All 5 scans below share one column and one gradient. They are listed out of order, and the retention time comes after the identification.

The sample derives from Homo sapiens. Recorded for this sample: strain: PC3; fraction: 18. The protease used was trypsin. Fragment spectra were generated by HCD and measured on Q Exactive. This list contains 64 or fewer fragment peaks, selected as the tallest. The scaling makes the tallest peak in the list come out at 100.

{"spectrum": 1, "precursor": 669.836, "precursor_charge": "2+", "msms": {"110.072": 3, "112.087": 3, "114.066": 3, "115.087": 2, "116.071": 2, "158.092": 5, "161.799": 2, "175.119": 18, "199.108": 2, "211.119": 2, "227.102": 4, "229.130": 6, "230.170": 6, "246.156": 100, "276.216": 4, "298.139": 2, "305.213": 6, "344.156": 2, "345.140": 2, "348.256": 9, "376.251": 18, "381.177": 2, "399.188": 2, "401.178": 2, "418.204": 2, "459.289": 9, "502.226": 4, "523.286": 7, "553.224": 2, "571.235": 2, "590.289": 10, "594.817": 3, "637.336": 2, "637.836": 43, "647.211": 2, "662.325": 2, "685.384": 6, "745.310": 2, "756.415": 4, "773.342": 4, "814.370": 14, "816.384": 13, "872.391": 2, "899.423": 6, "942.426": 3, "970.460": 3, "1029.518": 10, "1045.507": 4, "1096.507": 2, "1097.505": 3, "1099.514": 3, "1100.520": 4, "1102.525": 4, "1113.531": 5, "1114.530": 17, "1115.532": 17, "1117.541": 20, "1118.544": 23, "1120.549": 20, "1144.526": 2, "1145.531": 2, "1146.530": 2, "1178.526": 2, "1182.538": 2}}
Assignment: [TMTpro]-AM[Oxidation]PEATGDAR
Assignment confidence: 99%
Peak identities: y1 +R (175.119), y2 +A (246.156), y4 +GD (418.204), y6 +AT (590.289), y8 +PE (816.384), b1 +[TMTpro]-A (376.251), b2 +M[Oxidation] (523.286), y1-NH3 (158.092), y2-NH3 (229.130), y3-NH3 (344.156), y4-NH3 (401.178), y5-NH3 (502.226), y9-CH4SO (899.423), b2-CH4SO (459.289), b4-CH4SO (685.384), b8-CH4SO (1029.518), a1 (348.256), precursor-CH4SO^2+ (637.836), internal PE-CO (199.108), internal PE (227.102), internal PEA (298.139), internal ATGD (345.140), internal PEAT (399.188), internal PEATGD (571.235), immonium R-NH3 (112.087), intact tag (305.213)
Recorded at 23.9 min

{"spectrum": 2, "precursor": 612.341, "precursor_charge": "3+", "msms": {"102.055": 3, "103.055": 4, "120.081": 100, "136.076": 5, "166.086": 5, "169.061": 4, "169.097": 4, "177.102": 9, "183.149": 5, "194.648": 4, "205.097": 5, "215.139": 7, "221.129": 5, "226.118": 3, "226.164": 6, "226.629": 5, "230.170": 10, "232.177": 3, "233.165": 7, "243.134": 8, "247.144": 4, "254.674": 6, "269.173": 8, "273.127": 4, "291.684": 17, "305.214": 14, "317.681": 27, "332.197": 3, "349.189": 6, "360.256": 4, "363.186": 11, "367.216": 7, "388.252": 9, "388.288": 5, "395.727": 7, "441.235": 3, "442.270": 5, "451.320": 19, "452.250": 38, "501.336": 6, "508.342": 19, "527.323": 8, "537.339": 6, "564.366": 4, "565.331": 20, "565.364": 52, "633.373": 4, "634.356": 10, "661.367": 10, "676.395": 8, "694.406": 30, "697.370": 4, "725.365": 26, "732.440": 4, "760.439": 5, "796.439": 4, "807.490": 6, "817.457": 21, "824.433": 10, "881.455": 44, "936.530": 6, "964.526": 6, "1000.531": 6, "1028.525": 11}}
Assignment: [TMTpro]-M[Oxidation]IC[Carbamidomethyl]VGFLEGGK[TMTpro]
Assignment confidence: 99%
Peak identities: y1 +K[TMTpro] (451.320), y1^2+ (226.164), y2 +G (508.342), y2^2+ (254.674), y3 +G (565.364), y4 +E (694.406), y5 +L (807.490), b1 +[TMTpro]-M[Oxidation] (452.250), b2 +I (565.331), b3 +C[Carbamidomethyl] (725.365), b4 +V (824.433), b5 +G (881.455), b6 +F (1028.525), y4-H2O (676.395), b2-CH4SO (501.336), b3-CH4SO (661.367), b4-CH4SO (760.439), b5-CH4SO (817.457), b6-CH4SO (964.526), a2 (537.339), a3 (697.370), a4 (796.439), a6 (1000.531), internal GF-CO (177.102), internal GF (205.097), internal LE-CO (215.139), internal LE (243.134), immonium E (102.055), immonium F (120.081), intact tag (305.214)
Recorded at 58.7 min

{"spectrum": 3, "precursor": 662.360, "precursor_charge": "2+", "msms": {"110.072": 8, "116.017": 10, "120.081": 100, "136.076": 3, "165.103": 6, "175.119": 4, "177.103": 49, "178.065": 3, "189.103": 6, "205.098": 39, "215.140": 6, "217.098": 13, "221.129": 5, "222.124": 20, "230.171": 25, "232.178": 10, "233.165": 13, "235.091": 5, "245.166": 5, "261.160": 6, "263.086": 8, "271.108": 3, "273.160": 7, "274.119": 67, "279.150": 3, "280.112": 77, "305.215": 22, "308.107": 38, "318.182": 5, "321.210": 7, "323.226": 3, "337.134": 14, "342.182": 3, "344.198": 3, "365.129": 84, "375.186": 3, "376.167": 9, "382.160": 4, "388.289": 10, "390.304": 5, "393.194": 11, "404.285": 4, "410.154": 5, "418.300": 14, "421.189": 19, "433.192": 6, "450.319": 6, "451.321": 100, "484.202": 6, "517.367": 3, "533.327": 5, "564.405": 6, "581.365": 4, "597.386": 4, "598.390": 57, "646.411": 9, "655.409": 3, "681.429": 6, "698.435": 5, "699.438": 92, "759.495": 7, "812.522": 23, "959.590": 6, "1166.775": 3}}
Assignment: GFC[Carbamidomethyl]FITFK[TMTpro]
Assignment confidence: 99%
Peak identities: y1 +K[TMTpro] (451.321), y2 +F (598.390), y3 +T (699.438), y4 +I (812.522), y5 +F (959.590), b2 +GF (205.098), b3 +C[Carbamidomethyl] (365.129), y2-NH3 (581.365), y3-H2O (681.429), a2 (177.103), a3 (337.134), internal IT (215.140), internal FI-CO (233.165), internal FI (261.160), internal FC[Carbamidomethyl]-CO (280.112), internal FC[Carbamidomethyl] (308.107), internal C[Carbamidomethyl]FI (421.189), immonium F (120.081), intact tag (305.215)
Recorded at 61.4 min

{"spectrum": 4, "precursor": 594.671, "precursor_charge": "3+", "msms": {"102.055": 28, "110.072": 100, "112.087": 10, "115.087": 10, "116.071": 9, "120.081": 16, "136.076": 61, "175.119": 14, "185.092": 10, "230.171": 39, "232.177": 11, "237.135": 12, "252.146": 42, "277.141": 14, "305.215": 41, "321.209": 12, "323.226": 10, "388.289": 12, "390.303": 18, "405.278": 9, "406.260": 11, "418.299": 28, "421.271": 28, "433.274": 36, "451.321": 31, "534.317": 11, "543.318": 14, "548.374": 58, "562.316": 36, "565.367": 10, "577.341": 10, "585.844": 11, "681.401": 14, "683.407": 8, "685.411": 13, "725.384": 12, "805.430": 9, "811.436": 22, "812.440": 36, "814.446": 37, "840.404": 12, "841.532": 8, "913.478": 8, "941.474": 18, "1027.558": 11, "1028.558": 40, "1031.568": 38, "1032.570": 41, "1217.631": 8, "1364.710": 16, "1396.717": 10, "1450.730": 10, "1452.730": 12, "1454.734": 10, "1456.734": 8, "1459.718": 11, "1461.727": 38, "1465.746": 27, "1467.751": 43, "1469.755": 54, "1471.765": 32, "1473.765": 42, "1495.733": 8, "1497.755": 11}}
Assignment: [TMTpro]-LFC[Carbamidomethyl]SEHRPK[TMTpro]
Assignment confidence: 99%
Peak identities: y1 +K[TMTpro] (451.321), y2 +P (548.374), y4 +HR (841.532), y4^2+ (421.271), y7 +C[Carbamidomethyl]SE (1217.631), y8 +F (1364.710), b1 +[TMTpro]-L (418.299), b2 +F (565.367), b5 +C[Carbamidomethyl]SE (941.474), a1 (390.303), a5 (913.478), immonium E (102.055), immonium H (110.072), immonium R-NH3 (112.087), immonium F (120.081), intact tag (305.215)
Recorded at 32.6 min

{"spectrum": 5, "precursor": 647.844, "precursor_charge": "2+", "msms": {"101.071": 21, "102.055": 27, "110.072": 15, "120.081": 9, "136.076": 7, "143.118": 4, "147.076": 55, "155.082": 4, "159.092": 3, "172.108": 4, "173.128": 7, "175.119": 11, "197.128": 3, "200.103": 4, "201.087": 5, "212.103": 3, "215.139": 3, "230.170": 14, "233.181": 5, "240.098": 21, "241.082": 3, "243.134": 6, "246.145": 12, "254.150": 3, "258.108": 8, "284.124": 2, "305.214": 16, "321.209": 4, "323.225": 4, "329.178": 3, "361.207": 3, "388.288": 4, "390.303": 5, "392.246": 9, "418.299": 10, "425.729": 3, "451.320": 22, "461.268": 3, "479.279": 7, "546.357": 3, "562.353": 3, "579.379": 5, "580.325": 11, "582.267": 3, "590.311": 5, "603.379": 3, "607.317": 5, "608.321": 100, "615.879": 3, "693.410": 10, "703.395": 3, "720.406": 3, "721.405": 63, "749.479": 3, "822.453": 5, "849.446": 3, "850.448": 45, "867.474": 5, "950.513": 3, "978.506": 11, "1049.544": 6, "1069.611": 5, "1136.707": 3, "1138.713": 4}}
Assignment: [TMTpro]-SSEIEQAVQ
Assignment confidence: 99%
Peak identities: y1 +Q (147.076), y2 +V (246.145), b1 +[TMTpro]-S (392.246), b2 +S (479.279), b3 +E (608.321), b4 +I (721.405), b5 +E (850.448), b6 +Q (978.506), b7 +A (1049.544), b2-H2O (461.268), b3-H2O (590.311), b4-H2O (703.395), a3 (580.325), a4 (693.410), a5 (822.453), a6 (950.513), internal QA-CO (172.108), internal QA (200.103), internal EI-CO (215.139), internal EQ-H2O (240.098), internal EI (243.134), internal EQ (258.108), immonium Q (101.071), immonium E (102.055), intact tag (305.214)
Recorded at 43.6 min